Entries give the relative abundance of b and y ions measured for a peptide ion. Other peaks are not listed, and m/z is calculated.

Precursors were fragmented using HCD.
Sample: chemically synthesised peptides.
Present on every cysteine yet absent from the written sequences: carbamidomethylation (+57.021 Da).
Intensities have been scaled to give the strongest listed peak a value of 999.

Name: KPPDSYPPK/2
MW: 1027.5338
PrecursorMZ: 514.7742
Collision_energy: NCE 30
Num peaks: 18
147.11 63 y1
226.15 154 b2
244.17 179 y2
323.21 19 b3
341.22 335 y3
393.20 52 b7^2
402.20 57 y7^2
438.23 16 b4
450.73 999 y8^2
504.28 20 y4
525.27 12 b5
591.31 48 y5
688.33 175 b6
706.34 13 y6
785.38 78 b7
803.39 511 y7
882.44 16 b8
900.45 406 y8

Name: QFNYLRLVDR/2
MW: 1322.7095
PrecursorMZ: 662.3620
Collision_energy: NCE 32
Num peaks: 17
175.12 999 y1
276.13 76 b2
290.15 68 y2
386.25 12 y6^2
389.21 63 y3
390.18 49 b3
467.78 32 y7^2
502.30 134 y4
524.80 37 y8^2
553.24 21 b4
575.31 19 b9^2
598.33 51 y9^2
822.43 37 b6
935.51 17 b7
1034.58 33 b8
1048.59 13 y8
1149.61 609 b9

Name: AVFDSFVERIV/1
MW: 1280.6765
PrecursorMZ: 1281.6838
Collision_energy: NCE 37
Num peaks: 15
171.11 227 b2
231.17 68 y2
318.18 132 b3
387.27 391 y3
433.21 134 b4
516.31 96 y4
520.24 276 b5
615.38 44 y5
667.31 118 b6
762.45 65 y6
766.38 48 b7
849.48 999 y7
964.51 54 y8
1051.52 158 b9
1164.60 33 b10

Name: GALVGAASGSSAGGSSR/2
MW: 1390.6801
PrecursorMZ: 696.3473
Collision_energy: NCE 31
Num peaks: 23
129.07 23 b2
175.12 42 y1
242.15 669 b3
262.15 18 y2
341.22 122 b4
398.24 37 b5
406.20 19 y4
463.23 79 y5
469.28 90 b6
526.24 36 y13^2
534.26 86 y6
540.31 69 b7
575.78 74 y14^2
621.30 93 y7
627.35 22 b8
632.32 23 y15^2
708.33 122 y8
765.35 383 y9
852.38 584 y10
923.42 527 y11
994.45 203 y12
1051.48 999 y13
1150.54 137 y14

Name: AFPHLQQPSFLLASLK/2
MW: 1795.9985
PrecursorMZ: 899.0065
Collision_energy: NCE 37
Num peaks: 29
147.11 899 y1
219.11 337 b2
260.20 512 y2
316.17 119 b3
347.23 754 y3
418.27 847 y4
453.22 589 b4
460.24 84 b8^2
503.76 107 b9^2
531.35 617 y5
566.31 359 b5
577.29 80 b10^2
633.84 90 b11^2
644.43 230 y6
694.37 269 b6
741.43 251 y13^2
769.41 46 b14^2
789.95 138 y14^2
791.50 93 y7
822.43 559 b7
878.53 104 y8
975.59 999 y9
1006.51 109 b9
1103.65 108 y10
1153.58 248 b10
1231.70 205 y11
1266.66 188 b11
1344.79 286 y12
1481.85 74 y13

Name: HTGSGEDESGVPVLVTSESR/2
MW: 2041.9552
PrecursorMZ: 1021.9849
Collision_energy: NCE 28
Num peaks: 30
175.12 32 y1
239.11 438 b2
262.15 107 y2
296.14 18 b3
383.17 36 b4
440.19 14 b5
478.23 70 y4
569.23 79 b6
579.27 281 y5
678.34 105 y6
684.26 163 b7
791.43 136 y7
813.30 120 b8
890.49 14 y8
900.33 74 b9
902.93 39 y18^2
953.46 101 y19^2
957.35 51 b10
987.55 999 y9
1056.42 543 b11
1086.62 38 y10
1143.64 103 y11
1230.67 153 y12
1252.54 73 b13
1359.71 140 y13
1365.63 54 b14
1464.70 66 b15
1474.74 62 y14
1660.80 15 y16
1804.86 73 y18

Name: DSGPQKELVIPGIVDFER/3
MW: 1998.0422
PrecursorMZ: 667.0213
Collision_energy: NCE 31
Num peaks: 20
175.12 77 y1
226.12 18 y3^2
371.67 21 b7^2
428.21 64 b8^2
451.23 105 y3
466.75 687 y8^2
477.75 60 b9^2
485.20 23 b5
523.29 29 y9^2
566.26 96 y4
613.29 23 b6
665.33 230 y5
742.34 71 b7
778.41 94 y6
835.43 230 y7
855.42 260 b8
932.48 999 y8
954.49 423 b9
1045.57 25 y9
1067.57 208 b10

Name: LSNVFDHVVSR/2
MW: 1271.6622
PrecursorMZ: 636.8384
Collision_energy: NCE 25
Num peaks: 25
175.12 74 y1
201.12 89 b2
262.15 143 y2
299.18 7 y5^2
315.17 347 b3
356.69 7 y6^2
361.22 160 y3
414.23 272 b4
430.22 57 y7^2
460.29 108 y4
479.76 118 y8^2
536.78 670 y9^2
561.30 48 b5
580.30 675 y10^2
597.35 327 y5
676.33 56 b6
712.37 380 y6
813.39 71 b7
859.44 999 y7
912.46 86 b8
958.51 138 y8
1011.53 75 b9
1072.55 99 y9
1098.56 19 b10
1159.59 37 y10

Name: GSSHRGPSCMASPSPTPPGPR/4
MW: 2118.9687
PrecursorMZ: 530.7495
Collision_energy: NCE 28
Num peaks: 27
145.06 10 b2
213.63 37 y4^2
262.15 677 y5^2
272.17 12 y2
329.19 33 y3
361.20 155 y7^2
405.84 16 b12^3
426.25 436 y4
463.70 65 b9^2
467.20 39 b14^3
523.30 999 y5
525.25 40 b5
529.22 82 b10^2
533.23 65 b16^3
564.74 269 b11^2
608.25 621 b12^2
624.35 85 y6
649.29 16 b20^3
656.78 65 b13^2
688.32 50 y20^3
700.30 662 b14^2
721.40 221 y7
799.35 144 b16^2
808.43 13 y8
1057.43 12 b10
1128.47 43 b11
1215.50 75 b12

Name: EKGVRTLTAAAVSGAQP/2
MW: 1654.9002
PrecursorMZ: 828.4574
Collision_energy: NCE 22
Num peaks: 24
116.07 5 y1
244.13 41 y2
315.17 11 y3
372.19 9 y4
459.22 40 y5
549.82 23 b11^2
558.29 11 y6
599.35 37 b12^2
629.33 10 y7
642.87 34 b13^2
671.38 26 y14^2
671.38 26 b6
700.36 5 y8
706.90 130 b15^2
763.94 6 y16^2
770.93 999 b16^2
784.47 5 b7
956.55 14 b9
1027.59 19 b10
1098.63 27 b11
1197.69 71 b12
1284.73 16 b13
1341.75 7 y14
1412.79 47 b15